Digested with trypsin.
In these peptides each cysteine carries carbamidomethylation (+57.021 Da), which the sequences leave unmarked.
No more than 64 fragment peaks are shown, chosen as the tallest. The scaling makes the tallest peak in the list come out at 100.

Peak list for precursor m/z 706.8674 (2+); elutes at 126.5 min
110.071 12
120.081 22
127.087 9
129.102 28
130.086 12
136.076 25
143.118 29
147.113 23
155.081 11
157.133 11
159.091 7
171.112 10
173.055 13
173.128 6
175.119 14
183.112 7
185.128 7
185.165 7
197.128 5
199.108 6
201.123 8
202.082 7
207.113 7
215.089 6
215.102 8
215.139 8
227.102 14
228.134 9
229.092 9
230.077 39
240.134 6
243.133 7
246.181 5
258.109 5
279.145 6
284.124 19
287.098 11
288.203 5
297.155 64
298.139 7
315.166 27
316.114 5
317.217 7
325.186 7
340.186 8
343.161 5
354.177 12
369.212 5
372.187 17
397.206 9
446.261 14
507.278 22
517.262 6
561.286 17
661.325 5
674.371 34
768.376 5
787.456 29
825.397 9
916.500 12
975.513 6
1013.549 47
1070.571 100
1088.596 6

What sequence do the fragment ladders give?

Given a precursor m/z of 706.8674 and a charge of 2+, the neutral mass equals 1411.720 Da.

y series from the C-terminal end, starting value H2O + H+ (19.018):
y1 147.113: +128.095 = K
y2 246.181: +99.068 = V
y3 317.217: +71.036 = A
y4 446.261: +129.044 = E
y5 561.286: +115.025 = D
y6 674.371: +113.085 = L/I
y7 787.456: +113.085 = L/I
y8 916.500: +129.044 = E
y9 1013.549: +97.049 = P
y10 1070.571: +57.022 = G
Subtract the last y ion from the whole peptide (MH+): 342.16 = an unassigned stretch

Series: b; read from: N-terminus; start: a proton (1.007):
b2 173.055: +172.048 = a gap (could be D + G, in either order)
b3 230.077: +57.022 = G
b4 343.161: +113.084 = L/I

These steps get as far as <gap 172.048>GLGPELLDEAVK, leaving the gaps open. Read L as L or I.

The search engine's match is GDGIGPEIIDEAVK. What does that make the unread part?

172.048 Da is GD, whose residues add up to 172.048.
Its calculated mass is 1411.719 Da, and the precursor gives 1411.720.

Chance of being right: 0.99
Fragment annotation: y10+ at 1070.571, y9+ at 1013.549, b3+ at 230.077, y6+ at 674.371, internal GI-CO at 143.118, y7+ at 787.456, y1-H2O+ at 129.102, a4+ at 315.166, y1+ at 147.113, y9++ at 507.278, internal GPE at 284.124, y5+ at 561.286, internal PE at 227.102, y4+ at 446.261, b2+ at 173.055, y1-NH3+ at 130.086, y8+ at 916.500, internal GP at 155.081, internal GI at 171.112, internal GP-CO at 127.087, internal IGPE at 397.206, internal GIG at 228.134, internal EI-CO at 215.139, internal PEI at 340.186, internal EI at 243.133, y3+ at 317.217, internal GIGP at 325.186, a3+ at 202.082, internal PE-CO at 199.108, internal DEA at 316.114, y2+ at 246.181, b4+ at 343.161